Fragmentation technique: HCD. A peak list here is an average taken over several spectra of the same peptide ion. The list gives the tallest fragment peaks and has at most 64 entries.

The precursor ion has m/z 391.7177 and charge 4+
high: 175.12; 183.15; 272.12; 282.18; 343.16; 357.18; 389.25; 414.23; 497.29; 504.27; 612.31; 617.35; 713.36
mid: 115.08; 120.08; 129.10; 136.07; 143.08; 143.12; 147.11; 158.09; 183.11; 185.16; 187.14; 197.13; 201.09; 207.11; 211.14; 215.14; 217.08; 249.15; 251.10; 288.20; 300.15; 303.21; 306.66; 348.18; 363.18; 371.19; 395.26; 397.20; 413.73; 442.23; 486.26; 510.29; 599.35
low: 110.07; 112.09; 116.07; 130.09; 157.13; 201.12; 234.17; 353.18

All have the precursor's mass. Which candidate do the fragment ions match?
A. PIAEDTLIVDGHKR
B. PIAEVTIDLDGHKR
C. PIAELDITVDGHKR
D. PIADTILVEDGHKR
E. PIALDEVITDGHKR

E
Per candidate, the matched b and y ions number 8 for A, 9 for B, 8 for C, 10 for D and 13 for E.

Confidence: 0.99
Ions assigned:
| m/z | ion |
|---|---|
| 175.12 | y(1)+ |
| 357.18 | y(6)++ |
| 713.36 | y(6)+ |
| 282.18 | b(3)+ |
| 497.29 | y(4)+ |
| 612.31 | y(5)+ |
| 183.15 | a(2)+ |
| 413.73 | y(7)++ |
| 249.15 | y(4)++ |
| 510.29 | b(5)+ |
| 187.14 | int(IT-CO) |
| 211.14 | b(2)+ |
| 197.13 | int(IT-H2O) |
| 306.66 | y(5)++ |
| 158.09 | y(1)-NH3+ |
| 303.21 | y(2)+ |
| 348.18 | y(6)-H2O++ |
| 300.15 | int(ALD) |
| 217.08 | int(TD) |
| 395.26 | b(4)+ |
| 215.14 | int(IT) |
| 110.07 | H immonium |
| 112.09 | R-NH3 immonium |